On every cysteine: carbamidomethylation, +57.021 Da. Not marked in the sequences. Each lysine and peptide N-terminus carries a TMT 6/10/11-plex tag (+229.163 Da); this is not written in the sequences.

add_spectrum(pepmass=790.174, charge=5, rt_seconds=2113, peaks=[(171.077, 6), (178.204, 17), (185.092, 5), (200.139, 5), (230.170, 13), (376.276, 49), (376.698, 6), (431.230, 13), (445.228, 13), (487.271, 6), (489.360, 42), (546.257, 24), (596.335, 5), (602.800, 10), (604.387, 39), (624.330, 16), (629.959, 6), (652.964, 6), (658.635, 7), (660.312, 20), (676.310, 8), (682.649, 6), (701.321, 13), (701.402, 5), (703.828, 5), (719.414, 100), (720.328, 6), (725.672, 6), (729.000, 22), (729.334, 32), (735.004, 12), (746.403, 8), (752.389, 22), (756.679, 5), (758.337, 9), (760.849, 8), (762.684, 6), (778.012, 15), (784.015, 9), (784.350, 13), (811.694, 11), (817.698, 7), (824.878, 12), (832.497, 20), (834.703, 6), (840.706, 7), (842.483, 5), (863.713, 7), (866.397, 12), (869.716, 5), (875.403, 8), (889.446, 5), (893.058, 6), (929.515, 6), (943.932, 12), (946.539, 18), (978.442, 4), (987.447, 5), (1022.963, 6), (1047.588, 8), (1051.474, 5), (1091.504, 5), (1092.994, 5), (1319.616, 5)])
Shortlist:
#1 EQHQHSDLDSNQTHSAGTM[Oxidation]TSSSSTTNIDDLK (prob. 99%)
Molecular formula: C153[13C]8H258N46[15N]2O65S; Backbone bonds with an ion: 25 of 31; From protein: Cytoskeleton-associated protein 5 (Ckap5, A2AGT5); Species: Mus musculus; Observed mass: 3945.834 Da; Residues the ladder does not order: E1-Q2, S6-D7, S21-T25
Fragment ions: 230.17 (cleaved tag), 376.28 (y1), 376.70 (b4++), 445.23 (b5++), 487.27 (b2), 489.36 (y2), 546.26 (b7++), 596.34 (a3), 602.80 (b8++), 604.39 (y3), 624.33 (b3), 658.64 (b15+++), 660.31 (b9++), 701.32 (b17+++), 701.40 (y4-H2O), 703.83 (b10++), 719.41 (y4), 735.00 (b18+++), 752.39 (b4), 760.85 (b11++), 784.02 (b19+++), 784.35 (b19+++ isotope), 817.70 (b20+++), 824.88 (b12++), 832.50 (y5), 866.40 (b13-H2O++), 875.40 (b13++), 889.45 (b5), 929.52 (y6-NH3), 943.93 (b14++), 946.54 (y6), 978.44 (b15-H2O++), 987.45 (b15++), 1022.96 (b16++), 1047.59 (y7), 1051.47 (b17++), 1091.50 (b7), 1092.99 (b18-H2O++), 1319.62 (b9)

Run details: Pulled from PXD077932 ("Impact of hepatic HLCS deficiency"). Species of origin: Mus musculus. Conditions of this sample: run type: fraction series; material: liver; genotype: Hlcs floxed; time: 24 h fasted; tmt mix: eGFP-injected control and iCre-injected Hlcs liver knockout; fraction: 10. enzyme=trypsin. Mass spectrometer: Orbitrap Fusion Lumos. Fragmentation method: HCD.